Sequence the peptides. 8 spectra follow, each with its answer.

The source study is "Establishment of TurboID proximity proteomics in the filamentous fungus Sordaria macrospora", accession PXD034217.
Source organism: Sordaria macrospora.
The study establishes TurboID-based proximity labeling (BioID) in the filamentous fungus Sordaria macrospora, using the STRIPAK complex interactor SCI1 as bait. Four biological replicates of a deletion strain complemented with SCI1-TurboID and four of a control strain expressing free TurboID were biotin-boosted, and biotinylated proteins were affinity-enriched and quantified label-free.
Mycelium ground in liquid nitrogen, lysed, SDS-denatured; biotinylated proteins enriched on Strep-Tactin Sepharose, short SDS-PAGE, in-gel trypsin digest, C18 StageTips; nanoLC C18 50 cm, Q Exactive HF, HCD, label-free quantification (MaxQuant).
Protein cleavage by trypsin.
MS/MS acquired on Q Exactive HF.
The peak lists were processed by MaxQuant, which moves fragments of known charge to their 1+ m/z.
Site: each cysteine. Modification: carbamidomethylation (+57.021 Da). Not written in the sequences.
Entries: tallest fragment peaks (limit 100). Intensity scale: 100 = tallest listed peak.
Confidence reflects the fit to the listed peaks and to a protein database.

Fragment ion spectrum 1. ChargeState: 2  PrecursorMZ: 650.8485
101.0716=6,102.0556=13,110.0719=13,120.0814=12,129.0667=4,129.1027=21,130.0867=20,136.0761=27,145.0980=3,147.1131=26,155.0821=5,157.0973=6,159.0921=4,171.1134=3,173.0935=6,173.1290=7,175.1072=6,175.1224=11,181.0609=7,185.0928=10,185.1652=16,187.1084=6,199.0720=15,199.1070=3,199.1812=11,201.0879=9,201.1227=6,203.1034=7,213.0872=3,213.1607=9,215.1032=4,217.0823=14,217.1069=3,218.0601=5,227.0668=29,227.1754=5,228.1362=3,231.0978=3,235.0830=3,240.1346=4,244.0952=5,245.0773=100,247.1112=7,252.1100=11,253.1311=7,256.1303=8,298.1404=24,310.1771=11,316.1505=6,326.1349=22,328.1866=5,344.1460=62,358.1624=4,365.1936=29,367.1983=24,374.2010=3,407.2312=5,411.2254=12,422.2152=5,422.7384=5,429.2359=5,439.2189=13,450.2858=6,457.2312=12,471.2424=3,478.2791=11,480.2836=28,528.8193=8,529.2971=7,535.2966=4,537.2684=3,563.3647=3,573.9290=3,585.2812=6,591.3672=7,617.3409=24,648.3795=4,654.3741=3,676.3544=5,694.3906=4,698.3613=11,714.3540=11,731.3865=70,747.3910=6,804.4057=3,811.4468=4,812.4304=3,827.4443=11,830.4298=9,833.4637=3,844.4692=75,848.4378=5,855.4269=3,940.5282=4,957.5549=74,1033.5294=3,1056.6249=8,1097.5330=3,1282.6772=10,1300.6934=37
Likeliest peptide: EDVLINHLGYK
How sure: 99%
Other possibilities: none close
Mods: none; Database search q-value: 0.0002; Protein match: Glutamate pyruvate transaminase (SMACR_06144, A0A8S8ZJI5); Protein's organism: Sordaria macrospora
Explained peaks: 102.0556: a1 | 110.0719: imm H | 129.1027: y1-H2O | 130.0867: y1-NH3 | 136.0761: imm Y | 147.1131: y1 | 171.1134: int LG | 185.1652: int VL-CO | 187.1084: int DV-CO | 199.1812: int LI-CO | 213.1607: int VL | 215.1032: int DV | 217.0823: a2 | 227.0668: b2-H2O | 227.1754: int LI | 228.1362: int IN | 245.0773: b2 | 252.1100: int NH | 310.1771: y2 | 316.1505: a3 | 326.1349: b3-H2O | 328.1866: int DVL | 344.1460: b3 | 365.1936: int INH | 367.1983: y3 | 422.2152: int NHLG | 422.7384: y7++ | 429.2359: a4 | 439.2189: b4-H2O | 457.2312: b4 | 478.2791: int LINH | 480.2836: y4 | 528.8193: y9++ | 617.3409: y5 | 714.3540: y6-NH3 | 731.3865: y6 | 827.4443: y7-NH3 | 844.4692: y7 | 940.5282: y8-NH3 | 957.5549: y8 | 1056.6249: y9 | 1300.6934: p

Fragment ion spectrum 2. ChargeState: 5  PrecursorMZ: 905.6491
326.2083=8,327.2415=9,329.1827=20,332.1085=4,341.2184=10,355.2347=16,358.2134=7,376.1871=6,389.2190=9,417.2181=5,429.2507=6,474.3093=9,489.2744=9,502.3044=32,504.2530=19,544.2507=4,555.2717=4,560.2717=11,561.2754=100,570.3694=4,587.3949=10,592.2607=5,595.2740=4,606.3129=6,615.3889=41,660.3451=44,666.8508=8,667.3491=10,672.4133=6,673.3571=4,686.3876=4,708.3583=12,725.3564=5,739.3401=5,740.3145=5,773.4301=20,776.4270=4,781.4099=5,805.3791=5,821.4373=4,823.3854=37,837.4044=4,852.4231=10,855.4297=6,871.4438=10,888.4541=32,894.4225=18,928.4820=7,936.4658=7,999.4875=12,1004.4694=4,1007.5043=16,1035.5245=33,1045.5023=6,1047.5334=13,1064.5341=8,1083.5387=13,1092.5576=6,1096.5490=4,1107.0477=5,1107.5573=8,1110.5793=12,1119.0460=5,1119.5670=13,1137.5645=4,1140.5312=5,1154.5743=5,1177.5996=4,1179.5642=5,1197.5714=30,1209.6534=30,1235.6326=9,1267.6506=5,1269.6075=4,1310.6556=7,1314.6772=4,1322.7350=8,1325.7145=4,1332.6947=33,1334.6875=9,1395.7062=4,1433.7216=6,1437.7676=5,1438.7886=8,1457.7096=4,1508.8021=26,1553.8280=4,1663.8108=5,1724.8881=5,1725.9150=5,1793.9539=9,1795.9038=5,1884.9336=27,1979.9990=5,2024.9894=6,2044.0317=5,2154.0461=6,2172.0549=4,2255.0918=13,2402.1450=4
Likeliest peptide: TNIPFLASLLTHPTFIDGNCWTTFIDDTPSLFDLVGSQNR
How sure: 90%
Other possibilities: none close
Mods: only the fixed ones; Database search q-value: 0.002; Protein match: Pyruvate carboxylase (SMACR_05967, A0A8S8ZUM7); Protein's organism: Sordaria macrospora
Explained peaks: 329.1827: b3 | 332.1085: int DDT | 358.2134: int IPF | 376.1871: int FID | 417.2181: y3 | 429.2507: int PFLA | 489.2744: int LFDL | 504.2530: y4 | 544.2507: y5-NH3 | 560.2717: int PSLFD | 561.2754: y5 | 660.3451: y6 | 666.8508: y12++ | 667.3491: y12++ isotope | 673.3571: int PSLFDL | 686.3876: b6 | 773.4301: y7 | 823.3854: y15-H2O++ | 888.4541: y8 | 1035.5245: y9 | 1107.0477: b20++ | 1107.5573: b20++ isotope | 1235.6326: y11 | 1314.6772: y12-H2O | 1332.6947: y12 | 1663.8108: y15 | 2024.9894: y18

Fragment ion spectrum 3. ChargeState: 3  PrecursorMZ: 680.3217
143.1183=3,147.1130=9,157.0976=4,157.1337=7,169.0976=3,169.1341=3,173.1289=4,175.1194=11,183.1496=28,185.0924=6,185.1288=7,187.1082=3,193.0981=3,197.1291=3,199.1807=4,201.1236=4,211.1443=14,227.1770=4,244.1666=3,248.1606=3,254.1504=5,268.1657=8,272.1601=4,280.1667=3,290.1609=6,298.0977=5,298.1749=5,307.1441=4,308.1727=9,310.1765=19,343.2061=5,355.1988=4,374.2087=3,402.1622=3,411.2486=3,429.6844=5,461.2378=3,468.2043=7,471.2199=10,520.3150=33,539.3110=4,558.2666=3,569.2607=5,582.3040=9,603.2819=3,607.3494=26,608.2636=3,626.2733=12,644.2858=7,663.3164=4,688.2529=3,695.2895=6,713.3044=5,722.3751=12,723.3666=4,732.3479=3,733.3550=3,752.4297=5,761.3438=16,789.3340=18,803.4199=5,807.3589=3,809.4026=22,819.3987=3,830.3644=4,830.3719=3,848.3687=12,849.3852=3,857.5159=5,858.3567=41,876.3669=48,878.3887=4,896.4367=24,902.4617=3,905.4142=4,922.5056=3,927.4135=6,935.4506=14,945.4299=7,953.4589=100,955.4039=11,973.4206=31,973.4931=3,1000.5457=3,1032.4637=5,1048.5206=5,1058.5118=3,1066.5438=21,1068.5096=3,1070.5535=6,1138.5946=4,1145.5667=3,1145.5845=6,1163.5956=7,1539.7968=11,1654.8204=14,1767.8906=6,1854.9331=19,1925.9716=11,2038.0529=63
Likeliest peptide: GIHCTGYSPLGSSDSPLYK
How sure: 99%
Other possibilities: none close
Mods: only the fixed ones; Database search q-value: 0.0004; Protein match: NADP-dependent oxidoreductase domain-containing protein (SMACR_01090, A0A8S8ZGU4); Protein's organism: Sordaria macrospora
Explained peaks: 143.1183: a2 | 147.1130: y1 | 157.0976: int SP-CO | 183.1496: int PL-CO | 185.0924: int SP | 211.1443: int PL | 268.1657: int PLG | 280.1667: int SPL-H2O | 290.1609: b3-H2O | 298.0977: int HC | 298.1749: int SPL | 308.1727: b3 | 310.1765: y2 | 355.1988: int SPLG | 374.2087: int PLY | 429.6844: b8-H2O++ | 461.2378: int YSPL | 468.2043: b4 | 520.3150: y4 | 582.3040: y11++ | 607.3494: y5 | 608.2636: b6-H2O | 626.2733: b6 | 722.3751: y6 | 761.3438: a7 | 789.3340: b7 | 809.4026: y7 | 848.3687: a8 | 858.3567: b8-H2O | 876.3669: b8 | 896.4367: y8 | 935.4506: y9-H2O | 945.4299: a9 | 953.4589: y9 | 955.4039: b9-H2O | 973.4206: b9 | 1066.5438: y10 | 1145.5845: y11-H2O | 1163.5956: y11

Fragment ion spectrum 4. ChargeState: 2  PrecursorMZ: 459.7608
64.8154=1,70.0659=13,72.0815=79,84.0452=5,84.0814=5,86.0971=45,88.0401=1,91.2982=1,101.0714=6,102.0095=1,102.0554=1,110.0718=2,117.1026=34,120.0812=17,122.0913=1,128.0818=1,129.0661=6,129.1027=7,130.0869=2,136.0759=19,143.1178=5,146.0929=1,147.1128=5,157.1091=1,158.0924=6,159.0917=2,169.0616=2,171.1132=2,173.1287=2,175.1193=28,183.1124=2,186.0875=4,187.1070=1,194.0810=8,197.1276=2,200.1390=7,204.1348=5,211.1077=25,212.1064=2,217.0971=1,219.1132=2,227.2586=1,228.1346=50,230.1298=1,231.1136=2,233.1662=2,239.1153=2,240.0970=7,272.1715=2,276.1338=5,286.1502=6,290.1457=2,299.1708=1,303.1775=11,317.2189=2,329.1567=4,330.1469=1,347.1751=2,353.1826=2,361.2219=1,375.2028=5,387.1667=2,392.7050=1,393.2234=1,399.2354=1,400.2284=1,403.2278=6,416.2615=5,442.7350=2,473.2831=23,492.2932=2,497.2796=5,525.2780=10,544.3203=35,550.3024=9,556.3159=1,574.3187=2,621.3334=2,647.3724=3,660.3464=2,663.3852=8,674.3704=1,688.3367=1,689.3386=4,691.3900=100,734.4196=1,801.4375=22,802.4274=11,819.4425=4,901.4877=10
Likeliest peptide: VQFAGLGAR
How sure: 99%
Other possibilities: none close
Mods: none; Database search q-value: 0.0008; Protein match: Aminomethyltransferase (SMACR_04291, A0A8S9A1M3); Protein's organism: Sordaria macrospora
Explained peaks: 72.0815: imm V | 84.0452: imm Q-NH3 | 86.0971: imm L/I | 101.0714: imm Q | 120.0812: imm F | 129.0661: int AG | 143.1178: int GL-CO | 157.1091: y1-H2O | 158.0924: y1-NH3 | 171.1132: int GL | 175.1193: y1 | 200.1390: a2 | 211.1077: b2-NH3 | 219.1132: int FA | 228.1346: b2 | 276.1338: int QF | 286.1502: y3-NH3 | 299.1708: int AGLG | 303.1775: y3 | 375.2028: b3 | 399.2354: y4-NH3 | 416.2615: y4 | 473.2831: y5 | 544.3203: y6 | 691.3900: y7 | 802.4274: y8-NH3 | 819.4425: y8

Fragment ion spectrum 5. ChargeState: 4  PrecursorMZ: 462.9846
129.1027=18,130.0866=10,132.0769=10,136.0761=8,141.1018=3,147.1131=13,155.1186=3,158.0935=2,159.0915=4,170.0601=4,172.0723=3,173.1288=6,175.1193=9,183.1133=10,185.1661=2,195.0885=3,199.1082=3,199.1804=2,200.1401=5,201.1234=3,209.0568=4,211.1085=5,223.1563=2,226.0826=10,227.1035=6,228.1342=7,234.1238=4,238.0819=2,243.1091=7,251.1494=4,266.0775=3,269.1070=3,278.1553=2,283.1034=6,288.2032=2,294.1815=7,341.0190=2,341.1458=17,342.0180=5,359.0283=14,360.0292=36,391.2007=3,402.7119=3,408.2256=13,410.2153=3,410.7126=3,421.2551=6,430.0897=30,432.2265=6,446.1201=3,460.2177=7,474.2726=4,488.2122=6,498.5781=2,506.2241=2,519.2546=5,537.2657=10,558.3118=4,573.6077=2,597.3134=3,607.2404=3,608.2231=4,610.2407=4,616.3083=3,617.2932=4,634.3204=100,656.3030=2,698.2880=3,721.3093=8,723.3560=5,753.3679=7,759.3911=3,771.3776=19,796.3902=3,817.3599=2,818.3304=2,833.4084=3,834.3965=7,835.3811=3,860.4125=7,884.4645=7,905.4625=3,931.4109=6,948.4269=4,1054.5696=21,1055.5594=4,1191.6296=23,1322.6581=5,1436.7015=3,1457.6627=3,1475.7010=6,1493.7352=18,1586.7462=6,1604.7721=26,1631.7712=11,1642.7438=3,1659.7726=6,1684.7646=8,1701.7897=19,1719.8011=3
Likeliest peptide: INQGNMHGILHPENFK
How sure: 99%
Other possibilities: none close
Mods: none; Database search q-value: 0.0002; Protein match: Phosphotransferase (SMACR_05818, A0A8S8ZJH6); Protein's organism: Sordaria macrospora
Explained peaks: 129.1027: y1-H2O | 130.0866: y1-NH3 | 147.1131: y1 | 172.0723: int GN | 195.0885: int HG | 199.1082: int PE-CO | 200.1401: a2 | 211.1085: b2-NH3 | 223.1563: int LH-CO | 227.1035: int PE | 228.1342: b2 | 243.1091: int NQ | 251.1494: int LH | 269.1070: int MH | 294.1815: y2 | 341.1458: int PEN | 391.2007: y3-NH3 | 408.2256: y3 | 421.2551: int HGIL | 488.2122: int PENF | 498.5781: y13+++ | 519.2546: b14+++ | 537.2657: y4 | 616.3083: y5-H2O | 617.2932: y5-NH3 | 634.3204: y5 | 753.3679: y6-H2O | 771.3776: y6 | 884.4645: y7 | 948.4269: b9-NH3 | 1054.5696: y9 | 1191.6296: y10 | 1322.6581: y11 | 1436.7015: y12 | 1493.7352: y13 | 1604.7721: y14-NH3

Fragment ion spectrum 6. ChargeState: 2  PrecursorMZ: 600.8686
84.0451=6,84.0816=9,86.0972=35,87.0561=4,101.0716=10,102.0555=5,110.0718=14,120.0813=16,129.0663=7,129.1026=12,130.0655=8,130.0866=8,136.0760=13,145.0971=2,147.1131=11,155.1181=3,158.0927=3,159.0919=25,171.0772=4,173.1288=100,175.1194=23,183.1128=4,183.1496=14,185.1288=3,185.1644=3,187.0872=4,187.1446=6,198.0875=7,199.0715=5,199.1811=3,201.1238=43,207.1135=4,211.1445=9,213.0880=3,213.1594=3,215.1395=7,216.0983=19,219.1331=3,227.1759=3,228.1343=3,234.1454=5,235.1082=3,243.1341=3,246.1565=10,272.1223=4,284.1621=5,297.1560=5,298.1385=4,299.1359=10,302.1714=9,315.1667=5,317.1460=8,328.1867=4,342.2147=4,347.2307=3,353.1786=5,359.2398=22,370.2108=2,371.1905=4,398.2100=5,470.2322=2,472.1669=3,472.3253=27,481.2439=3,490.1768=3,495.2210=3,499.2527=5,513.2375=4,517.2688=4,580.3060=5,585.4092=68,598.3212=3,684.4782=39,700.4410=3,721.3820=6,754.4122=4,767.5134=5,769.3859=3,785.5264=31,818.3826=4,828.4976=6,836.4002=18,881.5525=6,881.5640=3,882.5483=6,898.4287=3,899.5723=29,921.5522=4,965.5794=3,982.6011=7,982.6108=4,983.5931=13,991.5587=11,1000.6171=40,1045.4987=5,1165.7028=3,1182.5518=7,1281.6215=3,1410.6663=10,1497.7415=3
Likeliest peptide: SLTNTVLILAR
How sure: 99%
Other possibilities: none close
Mods: none; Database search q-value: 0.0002; Protein match: Extracellular serine-rich protein (SMACR_08770, A0A8S8ZLK9); Protein's organism: Sordaria macrospora
Explained peaks: 86.0972: imm L/I | 87.0561: imm N | 158.0927: y1-NH3 | 173.1288: a2 | 175.1194: y1 | 183.1128: b2-H2O | 185.1288: int LA | 185.1644: int VL-CO | 187.1446: int LT-CO | 198.0875: int TN-H2O | 199.1811: int LI-CO | 201.1238: b2 | 213.1594: int VL | 215.1395: int LT | 216.0983: int TN | 227.1759: int LI | 246.1565: y2 | 284.1621: b3-H2O | 297.1560: int NTV-H2O | 299.1359: int TNT-H2O | 302.1714: b3 | 315.1667: int NTV | 317.1460: int TNT | 342.2147: y3-NH3 | 359.2398: y3 | 472.3253: y4 | 499.2527: b5-H2O | 585.4092: y5 | 598.3212: b6-H2O | 684.4782: y6 | 767.5134: y7-H2O | 785.5264: y7 | 881.5525: y8-H2O | 882.5483: y8-NH3 | 899.5723: y8 | 982.6011: y9-H2O | 983.5931: y9-NH3 | 1000.6171: y9

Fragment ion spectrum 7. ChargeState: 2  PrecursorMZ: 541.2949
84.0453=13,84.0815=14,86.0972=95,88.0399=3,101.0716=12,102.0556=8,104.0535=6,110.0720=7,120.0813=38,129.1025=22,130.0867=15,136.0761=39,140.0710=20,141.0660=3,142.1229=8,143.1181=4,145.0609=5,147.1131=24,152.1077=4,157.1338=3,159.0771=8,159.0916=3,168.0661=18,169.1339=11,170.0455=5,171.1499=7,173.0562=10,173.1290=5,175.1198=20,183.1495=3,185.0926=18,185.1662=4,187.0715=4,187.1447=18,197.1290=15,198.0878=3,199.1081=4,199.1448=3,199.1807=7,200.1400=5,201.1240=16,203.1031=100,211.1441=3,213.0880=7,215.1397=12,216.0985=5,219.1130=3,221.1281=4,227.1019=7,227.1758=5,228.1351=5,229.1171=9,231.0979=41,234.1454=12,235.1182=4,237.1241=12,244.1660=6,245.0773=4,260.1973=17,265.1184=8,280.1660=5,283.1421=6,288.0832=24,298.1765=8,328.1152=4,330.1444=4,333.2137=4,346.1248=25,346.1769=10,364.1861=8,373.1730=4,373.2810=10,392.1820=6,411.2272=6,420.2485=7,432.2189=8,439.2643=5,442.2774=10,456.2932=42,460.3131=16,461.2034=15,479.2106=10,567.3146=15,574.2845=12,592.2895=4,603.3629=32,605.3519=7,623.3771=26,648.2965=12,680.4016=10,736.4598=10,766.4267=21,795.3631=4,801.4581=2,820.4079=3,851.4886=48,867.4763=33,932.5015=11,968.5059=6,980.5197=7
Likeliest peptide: TEDIYSLLK
How sure: 99%
Other possibilities: none close
Mods: none; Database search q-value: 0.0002; Protein match: Importin N-terminal domain-containing protein (SMACR_00993, A0A8S8ZHG6); Protein's organism: Sordaria macrospora
Explained peaks: 84.0453: imm E-H2O | 84.0815: imm K-NH3 | 86.0972: imm L/I | 88.0399: imm D | 102.0556: imm E | 129.1025: y1-H2O | 130.0867: y1-NH3 | 136.0761: imm Y | 147.1131: y1 | 203.1031: a2 | 213.0880: b2-H2O | 231.0979: b2 | 260.1973: y2 | 328.1152: b3-H2O | 346.1248: b3 | 346.1769: int IYS-H2O | 364.1861: int IYS | 373.2810: y3 | 392.1820: int DIY | 460.3131: y4 | 479.2106: int DIYS | 623.3771: y5 | 736.4598: y6 | 851.4886: y7

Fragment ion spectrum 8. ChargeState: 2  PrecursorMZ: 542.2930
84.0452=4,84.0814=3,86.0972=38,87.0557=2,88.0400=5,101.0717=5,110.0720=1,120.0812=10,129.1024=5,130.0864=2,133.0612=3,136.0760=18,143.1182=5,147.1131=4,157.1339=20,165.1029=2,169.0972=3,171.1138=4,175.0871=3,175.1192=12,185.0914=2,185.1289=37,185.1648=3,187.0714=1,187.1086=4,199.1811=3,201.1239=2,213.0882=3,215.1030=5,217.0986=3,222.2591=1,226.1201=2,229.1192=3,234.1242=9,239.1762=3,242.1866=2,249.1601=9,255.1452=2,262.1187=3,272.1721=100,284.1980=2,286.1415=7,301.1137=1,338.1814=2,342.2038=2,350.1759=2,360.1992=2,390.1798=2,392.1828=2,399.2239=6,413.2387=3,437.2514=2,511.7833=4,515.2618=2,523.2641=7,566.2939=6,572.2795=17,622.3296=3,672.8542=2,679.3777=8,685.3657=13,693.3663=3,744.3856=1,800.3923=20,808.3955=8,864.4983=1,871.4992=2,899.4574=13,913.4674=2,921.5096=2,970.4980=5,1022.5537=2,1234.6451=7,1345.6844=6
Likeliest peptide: IAVDLGQDPR
How sure: 99%
Other possibilities: none close
Mods: none; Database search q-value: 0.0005; Protein match: ubiquitinyl hydrolase 1 (SMACR_02643, A0A8S9A397); Protein's organism: Sordaria macrospora
Explained peaks: 84.0452: imm Q-NH3 | 86.0972: imm L/I | 88.0400: imm D | 101.0717: imm Q | 143.1182: int AV-CO | 157.1339: a2 | 171.1138: int AV | 175.1192: y1 | 185.0914: int DP-CO | 185.1289: b2 | 187.1086: int VD-CO | 201.1239: int DL-CO | 213.0882: int DP | 215.1030: int VD | 229.1192: int DL | 255.1452: y2-NH3 | 272.1721: y2 | 284.1980: b3 | 286.1415: int AVD | 301.1137: int GQD | 392.1828: y7-NH3++ | 399.2239: b4 | 515.2618: y4 | 572.2795: y5 | 679.3777: b7-H2O | 685.3657: y6 | 800.3923: y7 | 899.4574: y8 | 970.4980: y9